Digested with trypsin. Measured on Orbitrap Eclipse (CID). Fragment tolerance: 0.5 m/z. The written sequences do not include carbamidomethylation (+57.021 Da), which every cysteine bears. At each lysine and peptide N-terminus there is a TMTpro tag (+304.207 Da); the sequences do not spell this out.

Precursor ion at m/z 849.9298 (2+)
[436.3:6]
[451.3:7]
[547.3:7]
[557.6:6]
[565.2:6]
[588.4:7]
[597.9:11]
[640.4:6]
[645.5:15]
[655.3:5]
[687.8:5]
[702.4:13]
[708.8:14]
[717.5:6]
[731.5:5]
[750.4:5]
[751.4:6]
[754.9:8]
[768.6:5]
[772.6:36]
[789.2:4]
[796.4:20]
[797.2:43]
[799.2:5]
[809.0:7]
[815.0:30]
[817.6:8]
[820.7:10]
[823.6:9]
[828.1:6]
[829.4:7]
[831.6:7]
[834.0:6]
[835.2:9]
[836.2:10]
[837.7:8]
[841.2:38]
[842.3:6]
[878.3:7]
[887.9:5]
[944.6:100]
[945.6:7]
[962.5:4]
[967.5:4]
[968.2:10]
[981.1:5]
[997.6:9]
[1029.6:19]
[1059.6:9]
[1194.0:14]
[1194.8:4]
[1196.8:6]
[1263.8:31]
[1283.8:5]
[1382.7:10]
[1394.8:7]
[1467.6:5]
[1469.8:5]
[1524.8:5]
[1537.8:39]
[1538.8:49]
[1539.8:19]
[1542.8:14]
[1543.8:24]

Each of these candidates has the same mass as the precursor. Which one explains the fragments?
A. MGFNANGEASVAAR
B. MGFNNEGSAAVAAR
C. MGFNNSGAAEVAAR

Option B, MGFNNEGSAAVAAR.

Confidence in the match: 0.99
What each peak is: 841.2: p-H2O++, 1263.8: y13, 645.5: y7, 702.4: y8, 1382.7: b11, 997.6: b6, 1059.6: y11, 831.6: y9, 436.3: b1, 640.4: b3, 1283.8: b10, 1524.8: b13